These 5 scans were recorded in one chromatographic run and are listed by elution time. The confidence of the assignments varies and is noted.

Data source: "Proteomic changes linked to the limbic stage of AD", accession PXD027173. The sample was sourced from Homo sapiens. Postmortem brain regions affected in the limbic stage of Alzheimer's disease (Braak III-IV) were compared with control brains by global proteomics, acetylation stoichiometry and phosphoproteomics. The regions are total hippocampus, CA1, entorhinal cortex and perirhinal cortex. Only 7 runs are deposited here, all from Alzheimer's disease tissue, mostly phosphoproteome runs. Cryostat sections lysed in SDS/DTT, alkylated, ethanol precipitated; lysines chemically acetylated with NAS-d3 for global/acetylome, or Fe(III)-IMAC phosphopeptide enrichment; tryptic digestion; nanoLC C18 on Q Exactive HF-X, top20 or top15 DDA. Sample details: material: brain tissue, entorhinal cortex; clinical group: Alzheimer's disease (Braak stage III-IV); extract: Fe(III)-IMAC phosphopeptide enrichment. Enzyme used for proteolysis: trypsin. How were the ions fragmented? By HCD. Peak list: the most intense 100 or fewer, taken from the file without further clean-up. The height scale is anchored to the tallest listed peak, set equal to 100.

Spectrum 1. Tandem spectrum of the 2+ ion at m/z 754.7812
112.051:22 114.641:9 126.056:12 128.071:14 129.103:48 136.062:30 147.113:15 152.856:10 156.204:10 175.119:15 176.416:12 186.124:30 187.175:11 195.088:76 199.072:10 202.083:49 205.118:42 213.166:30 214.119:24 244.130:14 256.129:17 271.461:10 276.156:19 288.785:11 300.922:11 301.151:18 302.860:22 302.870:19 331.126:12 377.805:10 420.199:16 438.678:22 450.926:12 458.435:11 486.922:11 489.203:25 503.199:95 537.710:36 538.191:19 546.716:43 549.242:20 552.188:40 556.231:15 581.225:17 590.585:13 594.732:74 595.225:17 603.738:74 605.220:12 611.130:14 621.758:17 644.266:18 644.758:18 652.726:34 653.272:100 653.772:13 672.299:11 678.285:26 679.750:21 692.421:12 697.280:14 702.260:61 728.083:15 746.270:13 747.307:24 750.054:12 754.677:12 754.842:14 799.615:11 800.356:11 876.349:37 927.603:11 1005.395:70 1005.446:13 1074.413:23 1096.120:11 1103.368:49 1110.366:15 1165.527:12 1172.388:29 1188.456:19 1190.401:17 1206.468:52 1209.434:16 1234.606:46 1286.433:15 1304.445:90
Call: GHPQEES(+79.97)EESNVS
How sure: 99%
Share of listed intensity explained: 54%; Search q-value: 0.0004
Peak assignments: 653.272 = b12-H3PO4++, 503.199 = b9-H3PO4++, 1304.445 = b11, 195.088 = b2, 603.738 = b11-H3PO4++, 1005.395 = b9-H3PO4, 702.260 = b12++, 1206.468 = b11-H3PO4, 1103.368 = b9, 202.083 = SN internal, 546.716 = b10-H3PO4++, 205.118 = y2, 552.188 = b9++, 876.349 = b8-H3PO4, 652.726 = b11++, 186.124 = NV-CO internal, 1172.388 = b10-H2O, 678.285 = b6, 214.119 = NV internal, 747.307 = b7-H3PO4, 438.678 = b8-H3PO4++, 549.242 = b5, 301.151 = y3-H2O, 1190.401 = b10, 420.199 = b4, 1286.433 = b11-H2O, 653.772 = b12-H3PO4++ M+1, 746.270 = parent-NH3++, 331.126 = ESN internal

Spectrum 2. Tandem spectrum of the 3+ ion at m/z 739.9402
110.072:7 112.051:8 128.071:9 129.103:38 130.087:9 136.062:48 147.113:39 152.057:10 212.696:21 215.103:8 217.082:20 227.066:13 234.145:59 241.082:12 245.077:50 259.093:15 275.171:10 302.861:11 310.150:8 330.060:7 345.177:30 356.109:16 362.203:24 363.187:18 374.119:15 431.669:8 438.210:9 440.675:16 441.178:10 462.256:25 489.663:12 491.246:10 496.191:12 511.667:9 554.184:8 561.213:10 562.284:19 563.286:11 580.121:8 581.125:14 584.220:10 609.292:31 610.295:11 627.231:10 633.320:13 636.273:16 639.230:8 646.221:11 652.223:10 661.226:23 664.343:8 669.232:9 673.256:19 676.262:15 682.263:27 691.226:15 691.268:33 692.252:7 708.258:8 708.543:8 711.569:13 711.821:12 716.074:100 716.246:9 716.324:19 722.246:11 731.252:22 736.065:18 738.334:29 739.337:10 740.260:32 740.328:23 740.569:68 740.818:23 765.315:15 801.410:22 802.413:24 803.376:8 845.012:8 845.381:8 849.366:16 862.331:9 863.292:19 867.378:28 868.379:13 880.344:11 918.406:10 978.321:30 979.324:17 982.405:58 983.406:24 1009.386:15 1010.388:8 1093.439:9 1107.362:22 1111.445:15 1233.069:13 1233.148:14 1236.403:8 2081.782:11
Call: ATHQS(+79.97)EEDEEDEEM(+15.99)VESK
How sure: 99%
Share of listed intensity explained: 42%; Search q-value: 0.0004
Peak assignments: 234.145 = y2, 982.405 = y8, 147.113 = y1, 129.103 = y1-H2O, 609.292 = y5, 978.321 = b8, 345.177 = y3-H2O, 738.334 = y6, 867.378 = y7, 462.256 = y4, 983.406 = y8 M+1, 1107.362 = b9, 863.292 = b7, 363.187 = y3, 979.324 = b8 M+1, 636.273 = b6-H3PO4, 849.366 = y7-H2O, 356.109 = EED-H2O internal, 440.675 = b8-H3PO4++, 765.315 = b7-H3PO4, 1009.386 = b9-H3PO4, 1111.445 = y9, 374.119 = EED internal, 868.379 = y7 M+1, 489.663 = b8++, 610.295 = y5 M+1, 880.344 = b8-H3PO4, 441.178 = b8-H3PO4++ M+1, 918.406 = y8-CH4SO, 739.337 = y6 M+1, 627.231 = b11-H3PO4++, 1093.439 = y9-H2O, 438.210 = b4, 716.246 = b6-H2O, 130.087 = y1-NH3, 1010.388 = b9-H3PO4 M+1, 803.376 = y7-CH4SO, 554.184 = b9++, 310.150 = b3, 1236.403 = b10, 110.072 = imm. H

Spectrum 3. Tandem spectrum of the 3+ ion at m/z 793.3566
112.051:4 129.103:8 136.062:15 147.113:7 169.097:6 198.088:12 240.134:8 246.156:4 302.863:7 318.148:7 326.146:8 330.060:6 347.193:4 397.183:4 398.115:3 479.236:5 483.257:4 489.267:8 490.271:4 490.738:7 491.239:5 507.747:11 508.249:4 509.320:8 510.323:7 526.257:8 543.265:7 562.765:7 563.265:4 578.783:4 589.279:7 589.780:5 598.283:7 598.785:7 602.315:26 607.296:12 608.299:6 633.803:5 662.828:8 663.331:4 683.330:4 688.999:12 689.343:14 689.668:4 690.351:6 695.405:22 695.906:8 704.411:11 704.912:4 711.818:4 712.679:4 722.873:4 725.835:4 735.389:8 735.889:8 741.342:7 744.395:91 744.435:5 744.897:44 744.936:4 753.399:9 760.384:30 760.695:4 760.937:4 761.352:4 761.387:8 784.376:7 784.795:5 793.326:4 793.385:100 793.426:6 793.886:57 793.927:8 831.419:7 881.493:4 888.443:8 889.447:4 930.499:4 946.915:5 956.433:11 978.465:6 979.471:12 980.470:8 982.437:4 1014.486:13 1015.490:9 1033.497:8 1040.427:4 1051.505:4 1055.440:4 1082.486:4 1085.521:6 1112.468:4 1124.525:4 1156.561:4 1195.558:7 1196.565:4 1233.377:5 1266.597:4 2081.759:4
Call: GSAPAADKEEPAAAGS(+79.97)GAASPSAAEK
How sure: 99%
Share of listed intensity explained: 31%; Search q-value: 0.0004
Peak assignments: 760.384 = y8, 602.315 = y6, 689.343 = y7, 1014.486 = y12-H3PO4, 198.088 = b3-H2O, 956.433 = b10, 507.747 = y12-H3PO4++, 1015.490 = y12-H3PO4 M+1, 129.103 = y1-H2O, 888.443 = y10, 662.828 = y16-H3PO4++, 240.134 = APA internal, 598.785 = b13++ M+1, 589.279 = b13-H2O++, 562.765 = b12++, 543.265 = y13-H3PO4++, 1195.558 = b13, 147.113 = y1, 831.419 = y9, 598.283 = b13++, 1085.521 = y13-H3PO4, 690.351 = y7 M+1, 633.803 = b14++, 479.236 = y11-H3PO4++, 589.780 = b13-H2O++ M+1, 663.331 = y16-H3PO4++ M+1, 347.193 = y3, 1196.565 = b13 M+1, 760.695 = parent-H3PO4+++, 578.783 = y14-H3PO4++, 1055.440 = y11, 889.447 = y10 M+1, 563.265 = b12++ M+1, 1124.525 = b12, 711.818 = y16++, 483.257 = PAADK internal, 1266.597 = b14, 508.249 = y12-H3PO4++ M+1, 1112.468 = y12, 1156.561 = y14-H3PO4

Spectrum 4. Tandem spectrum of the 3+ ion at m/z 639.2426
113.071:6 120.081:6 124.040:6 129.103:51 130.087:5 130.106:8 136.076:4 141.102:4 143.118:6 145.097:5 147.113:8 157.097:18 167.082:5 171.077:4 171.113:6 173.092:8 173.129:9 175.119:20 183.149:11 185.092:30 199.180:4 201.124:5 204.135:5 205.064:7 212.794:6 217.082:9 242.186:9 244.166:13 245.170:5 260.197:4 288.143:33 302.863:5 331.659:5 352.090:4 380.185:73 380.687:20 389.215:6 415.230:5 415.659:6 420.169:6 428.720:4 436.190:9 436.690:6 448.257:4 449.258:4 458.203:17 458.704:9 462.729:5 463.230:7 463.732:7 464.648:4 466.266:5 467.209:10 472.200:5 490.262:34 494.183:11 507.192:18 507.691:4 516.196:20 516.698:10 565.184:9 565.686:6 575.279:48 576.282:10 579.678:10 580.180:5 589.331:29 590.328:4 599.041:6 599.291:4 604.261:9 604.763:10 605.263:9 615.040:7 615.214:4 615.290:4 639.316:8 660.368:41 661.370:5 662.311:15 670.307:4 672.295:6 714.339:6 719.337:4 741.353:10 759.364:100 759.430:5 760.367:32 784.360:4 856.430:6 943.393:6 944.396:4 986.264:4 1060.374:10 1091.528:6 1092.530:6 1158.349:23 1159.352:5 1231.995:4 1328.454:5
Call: TS(+79.97)SKES(+79.97)S(+79.97)PIPSPTSDR
How sure: 30%
Alternatives: T(+79.97)SSKES(+79.97)S(+79.97)PIPSPTSDR (confidence 10%); TS(+79.97)S(+79.97)KESS(+79.97)PIPSPTSDR (confidence 10%); TSS(+79.97)KES(+79.97)S(+79.97)PIPSPTSDR (confidence 5%)
Localization is not certain.
Peak assignments, taking the likeliest candidate: 759.364 = y7, 380.185 = y7++, 575.279 = y5, 288.143 = y5++, 760.367 = y7 M+1, 175.119 = y1, 380.687 = y7++ M+1, 662.311 = y6, 576.282 = y5 M+1, 741.353 = y7-H2O, 331.659 = y6++, 171.077 = b2-H3PO4

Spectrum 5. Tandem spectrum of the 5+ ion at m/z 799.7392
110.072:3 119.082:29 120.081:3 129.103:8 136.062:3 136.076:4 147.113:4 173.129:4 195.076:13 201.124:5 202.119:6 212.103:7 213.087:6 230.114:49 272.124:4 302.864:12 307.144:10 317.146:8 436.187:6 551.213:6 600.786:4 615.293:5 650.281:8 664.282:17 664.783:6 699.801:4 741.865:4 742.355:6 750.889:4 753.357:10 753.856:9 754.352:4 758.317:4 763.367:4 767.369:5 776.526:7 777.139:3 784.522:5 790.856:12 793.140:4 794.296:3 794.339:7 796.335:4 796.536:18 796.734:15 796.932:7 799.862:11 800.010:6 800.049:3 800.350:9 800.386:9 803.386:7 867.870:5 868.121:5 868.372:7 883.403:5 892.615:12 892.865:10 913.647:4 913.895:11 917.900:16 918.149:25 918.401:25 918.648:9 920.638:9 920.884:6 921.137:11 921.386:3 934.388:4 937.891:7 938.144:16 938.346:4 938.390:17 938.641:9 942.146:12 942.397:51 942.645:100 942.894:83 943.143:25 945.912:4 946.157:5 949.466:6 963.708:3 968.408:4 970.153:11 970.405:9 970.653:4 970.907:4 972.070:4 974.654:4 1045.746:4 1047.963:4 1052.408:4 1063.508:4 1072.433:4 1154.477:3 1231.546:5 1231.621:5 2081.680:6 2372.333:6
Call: TQSIYDDMKNHRES(+79.97)NSN(+0.98)QC(+57.02)VYAAHNSVIVDEC(+57.02)K isolated at M+1
How sure: 50%
Alternatives: TQSIYDDMKNHRES(+79.97)NSNQ(+0.98)C(+57.02)VYAAHNSVIVDEC(+57.02)K isolated at M+1 (confidence 10%); TQSIYDDMKNHRES(+79.97)N(+0.98)SNQC(+57.02)VYAAHNSVIVDEC(+57.02)K isolated at M+1 (confidence 10%); TQSIYDDMKN(+0.98)HRES(+79.97)NSNQC(+57.02)VYAAHNSVIVDEC(+57.02)K isolated at M+1 (confidence 10%)
Peak assignments, taking the likeliest candidate: 230.114 = b2, 307.144 = y2, 753.357 = y13++, 753.856 = y13++ M+1, 650.281 = y5, 317.146 = b3, 129.103 = y1-H2O, 212.103 = b2-H2O, 551.213 = y4, 213.087 = b2-NH3, 202.119 = a2, 949.466 = y8, 436.187 = y3, 754.352 = y13++ M+2, 1047.963 = y18++, 136.076 = imm. Y, 1063.508 = y9, 763.367 = y6, 147.113 = y1, 600.786 = y10++, 110.072 = imm. H